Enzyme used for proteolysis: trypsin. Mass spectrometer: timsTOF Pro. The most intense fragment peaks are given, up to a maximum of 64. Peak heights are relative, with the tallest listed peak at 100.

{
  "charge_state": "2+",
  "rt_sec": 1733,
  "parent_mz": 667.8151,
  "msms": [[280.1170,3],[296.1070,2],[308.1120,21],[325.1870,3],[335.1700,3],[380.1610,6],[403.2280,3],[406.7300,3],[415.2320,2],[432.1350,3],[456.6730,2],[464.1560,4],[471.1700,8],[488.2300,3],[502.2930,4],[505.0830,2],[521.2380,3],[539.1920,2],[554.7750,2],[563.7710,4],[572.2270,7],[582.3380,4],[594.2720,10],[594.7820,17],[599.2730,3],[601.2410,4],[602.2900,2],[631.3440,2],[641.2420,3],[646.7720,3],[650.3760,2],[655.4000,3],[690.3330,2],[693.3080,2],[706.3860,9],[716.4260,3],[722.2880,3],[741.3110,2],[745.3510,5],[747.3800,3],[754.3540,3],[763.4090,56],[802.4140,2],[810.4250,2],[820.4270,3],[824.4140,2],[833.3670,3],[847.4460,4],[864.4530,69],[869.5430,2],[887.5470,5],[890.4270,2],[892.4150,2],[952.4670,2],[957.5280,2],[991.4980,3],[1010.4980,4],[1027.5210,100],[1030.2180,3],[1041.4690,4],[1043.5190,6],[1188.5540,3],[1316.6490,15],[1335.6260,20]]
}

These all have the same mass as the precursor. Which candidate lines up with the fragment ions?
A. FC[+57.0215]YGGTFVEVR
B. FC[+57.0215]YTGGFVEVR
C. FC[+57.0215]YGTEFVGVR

B - FC[+57.0215]YTGGFVEVR.

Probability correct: 99%
Peak assignments:
403.2280 → y3
502.2930 → y4
325.1870 → y5++
706.3860 → y6
763.4090 → y7
864.4530 → y8
1027.5210 → y9
594.2720 → y10++
308.1120 → b2
471.1700 → b3
572.2270 → b4
631.3440 → y5-H2O
847.4460 → y8-NH3
1010.4980 → y9-NH3
280.1170 → a2